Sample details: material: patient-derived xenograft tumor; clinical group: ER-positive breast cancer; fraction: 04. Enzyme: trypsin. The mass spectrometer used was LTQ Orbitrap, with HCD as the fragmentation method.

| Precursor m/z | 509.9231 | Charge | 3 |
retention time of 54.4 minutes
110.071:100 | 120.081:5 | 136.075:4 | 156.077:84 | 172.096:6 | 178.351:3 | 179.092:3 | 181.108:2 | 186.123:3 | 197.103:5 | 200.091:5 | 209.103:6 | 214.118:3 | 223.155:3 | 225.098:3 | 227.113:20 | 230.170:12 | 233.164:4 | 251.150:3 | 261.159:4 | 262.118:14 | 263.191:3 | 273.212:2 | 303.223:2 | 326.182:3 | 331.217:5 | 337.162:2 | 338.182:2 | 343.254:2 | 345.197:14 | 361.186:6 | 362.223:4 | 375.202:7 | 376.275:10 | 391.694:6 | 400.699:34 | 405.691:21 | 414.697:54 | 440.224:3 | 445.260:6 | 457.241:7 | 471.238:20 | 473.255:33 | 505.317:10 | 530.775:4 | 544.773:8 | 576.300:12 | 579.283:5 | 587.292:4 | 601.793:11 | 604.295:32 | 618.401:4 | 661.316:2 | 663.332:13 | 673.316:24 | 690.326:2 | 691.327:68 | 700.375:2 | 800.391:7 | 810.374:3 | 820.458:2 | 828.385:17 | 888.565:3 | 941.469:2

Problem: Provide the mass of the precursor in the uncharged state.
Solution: Mass (neutral) 1526.747 Da, computed as (m/z − 1.00728) × 3.

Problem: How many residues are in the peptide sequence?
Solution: Peptide length = 11 residues.

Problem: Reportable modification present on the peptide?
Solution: Yes, namely a TMT 6/10/11-plex tag on the N-terminus.

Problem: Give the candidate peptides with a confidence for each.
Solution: [TMT6plex]-DQMSHLFNVAH (almost certain)

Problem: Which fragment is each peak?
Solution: 110.07: imm. H, 156.08: y1, 691.33: b4, 414.70: b5^2+, 473.26: b2, 604.30: b3, 673.32: b4-H2O, 405.69: b5-H2O^2+, 471.24: b6^2+, 227.11: y2, 828.39: b5, 262.12: int(FN), 345.20: b1, 663.33: a4, 230.17: whole tag, 576.30: a3, 601.79: b8^2+, 544.77: b7^2+, 800.39: a5, 375.20: int(LFN), 209.10: y2-H2O, 445.26: a2, 361.19: int(FNV), 197.10: int(SH-CO), 120.08: imm. F, 233.16: int(LF-CO), 261.16: int(LF), 587.29: y5, 251.15: int(HL), 223.16: int(HL-CO), 326.18: y3, 810.37: b5-H2O, 225.10: int(SH), 440.22: y4, 214.12: int(NV), 186.12: int(NV-CO), 700.38: y6, 338.18: int(SHL), 941.47: b6

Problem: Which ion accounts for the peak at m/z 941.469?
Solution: What appears at m/z 941.469 is b6, namely the first 6 residues (DQMSHL), charge 1+.

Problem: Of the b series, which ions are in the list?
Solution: b1, b2, b3, b4, b5, b6, b7 and b8.

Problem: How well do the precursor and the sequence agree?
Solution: Calculated m/z 509.9240 implies an error of -1.8 ppm.

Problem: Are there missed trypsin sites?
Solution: No.